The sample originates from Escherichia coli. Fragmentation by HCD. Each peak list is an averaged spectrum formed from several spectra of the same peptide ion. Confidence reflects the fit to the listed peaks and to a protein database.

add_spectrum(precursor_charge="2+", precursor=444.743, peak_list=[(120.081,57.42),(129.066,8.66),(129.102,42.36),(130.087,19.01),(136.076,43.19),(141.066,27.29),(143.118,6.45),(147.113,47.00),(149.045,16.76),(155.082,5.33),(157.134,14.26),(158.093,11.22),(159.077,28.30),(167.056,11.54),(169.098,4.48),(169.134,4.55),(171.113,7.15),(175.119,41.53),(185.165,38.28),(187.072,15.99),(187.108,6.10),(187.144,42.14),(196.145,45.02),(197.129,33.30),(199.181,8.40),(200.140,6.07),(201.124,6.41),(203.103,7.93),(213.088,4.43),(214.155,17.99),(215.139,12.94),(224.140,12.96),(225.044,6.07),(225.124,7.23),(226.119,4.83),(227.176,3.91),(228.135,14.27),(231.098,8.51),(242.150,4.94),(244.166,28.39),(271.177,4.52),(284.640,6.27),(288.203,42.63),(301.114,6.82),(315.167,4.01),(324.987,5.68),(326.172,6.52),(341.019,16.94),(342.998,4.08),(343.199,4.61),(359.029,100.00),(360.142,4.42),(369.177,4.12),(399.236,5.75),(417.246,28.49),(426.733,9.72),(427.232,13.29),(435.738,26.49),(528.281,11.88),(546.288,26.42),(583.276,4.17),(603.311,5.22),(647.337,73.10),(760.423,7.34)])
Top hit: QLTEELR
How sure: 99%
Not ruled out: none in contention
Mods: none; Theoretical neutral mass: 887.4712 Da; Matched intensity: 30%; Bond coverage: 6 of 6; From protein: Cytochrome c-type biogenesis protein CcmH (ccmH, P0ABM9); Protein positions: 36-42; Organism: Escherichia coli
Fragment ions:
175.12  y1 +R
288.20  y2 +L
417.25  y3 +E
546.29  y4 +E
647.34  y5 +T
760.42  y6 +L
242.15  b2 +QL
343.20  b3 +T
158.09  y1-NH3
271.18  y2-NH3
399.24  y3-H2O
528.28  y4-H2O
315.17  y5-H2O²⁺
224.14  b2-H2O
225.12  b2-NH3
326.17  b3-NH3
583.28  b5-H2O
214.16  a2
435.74  precursor-H2O²⁺
360.14  int. TEE